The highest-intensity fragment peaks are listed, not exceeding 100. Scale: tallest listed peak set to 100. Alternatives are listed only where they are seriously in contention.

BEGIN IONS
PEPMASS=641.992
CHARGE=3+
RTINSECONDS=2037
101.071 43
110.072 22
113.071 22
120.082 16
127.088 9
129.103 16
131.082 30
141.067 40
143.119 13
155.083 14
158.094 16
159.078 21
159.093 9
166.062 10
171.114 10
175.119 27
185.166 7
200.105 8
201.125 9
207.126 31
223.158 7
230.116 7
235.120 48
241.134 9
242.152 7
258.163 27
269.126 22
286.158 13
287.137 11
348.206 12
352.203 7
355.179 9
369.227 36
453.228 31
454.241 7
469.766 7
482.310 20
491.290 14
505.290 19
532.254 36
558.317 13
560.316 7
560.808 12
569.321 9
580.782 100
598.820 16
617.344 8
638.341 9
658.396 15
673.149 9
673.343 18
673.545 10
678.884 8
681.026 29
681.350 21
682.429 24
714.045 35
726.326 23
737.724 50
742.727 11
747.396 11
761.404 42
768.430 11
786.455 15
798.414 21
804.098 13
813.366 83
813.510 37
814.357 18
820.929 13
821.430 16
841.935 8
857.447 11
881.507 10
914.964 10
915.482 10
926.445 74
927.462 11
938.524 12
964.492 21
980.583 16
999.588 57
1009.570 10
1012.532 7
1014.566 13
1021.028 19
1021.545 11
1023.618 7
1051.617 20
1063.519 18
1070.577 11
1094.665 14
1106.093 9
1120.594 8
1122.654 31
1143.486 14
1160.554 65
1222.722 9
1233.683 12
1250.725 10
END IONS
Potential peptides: {"GPEFSYEPVDVSLIPPR and a sodium ion in place of a proton (+21.982 Da), position not fixed by the fragments": "tentative, 40%", "something else": "tentative, 60%"}
Observed mass: 1922.954 Da
Fragment matches: y3 = 369.227; y1 = 175.119; y6 = 682.429; y4 = 482.310; imm. F = 120.082; y14^2 M+1 = 821.430; y1-17 = 158.094; b2 = 155.083; b10 = 1143.486; y14^2 = 820.929; y13^2 = 747.396; a2 = 127.088; y3-17 = 352.203

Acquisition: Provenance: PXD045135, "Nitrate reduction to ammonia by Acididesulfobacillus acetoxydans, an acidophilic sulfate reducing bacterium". The origin of the sample is Acididesulfobacillus acetoxydans. The proteins had been digested by trypsin. How were the spectra acquired? On Orbitrap Exploris 480, using HCD.